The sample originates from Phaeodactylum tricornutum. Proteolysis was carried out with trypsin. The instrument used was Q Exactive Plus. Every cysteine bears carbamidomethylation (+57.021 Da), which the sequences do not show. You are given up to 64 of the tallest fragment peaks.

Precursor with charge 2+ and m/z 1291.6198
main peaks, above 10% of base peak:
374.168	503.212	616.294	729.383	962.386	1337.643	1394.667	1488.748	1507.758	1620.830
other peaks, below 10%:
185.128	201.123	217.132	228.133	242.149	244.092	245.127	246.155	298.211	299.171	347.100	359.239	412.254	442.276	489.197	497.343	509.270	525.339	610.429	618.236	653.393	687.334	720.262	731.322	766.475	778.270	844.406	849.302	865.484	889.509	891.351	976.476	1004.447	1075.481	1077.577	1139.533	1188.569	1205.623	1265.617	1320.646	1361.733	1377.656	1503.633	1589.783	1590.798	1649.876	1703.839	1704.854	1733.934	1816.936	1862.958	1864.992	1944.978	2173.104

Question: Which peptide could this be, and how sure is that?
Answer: ACDPFEELLLGPTYCSQEILAR, 99%

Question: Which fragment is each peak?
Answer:
y2: 246.16
y3: 359.24
y8: 976.48
y9: 1139.53
y11: 1337.64
y12: 1394.67
y13: 1507.76
y14: 1620.83
y15: 1733.93
y16: 1862.96
b3: 347.10
b6: 720.26
b7: 849.30
b8: 962.39
b9: 1075.48
b10: 1188.57
y12-NH3: 1377.66
internal LA: 185.13
internal PF-CO: 217.13
internal PF: 245.13
internal ILA: 298.21
internal PFE: 374.17
internal DPFE: 489.20
internal PFEE: 503.21
internal PFEEL: 616.29
internal PFEELL: 729.38

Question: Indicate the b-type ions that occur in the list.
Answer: b3, b6, b7, b8, b9 and b10.

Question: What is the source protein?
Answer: acetyl-CoA C-acyltransferase (PTTT1_LOCUS8188, A0A8J9SFU2), residues 326 to 347.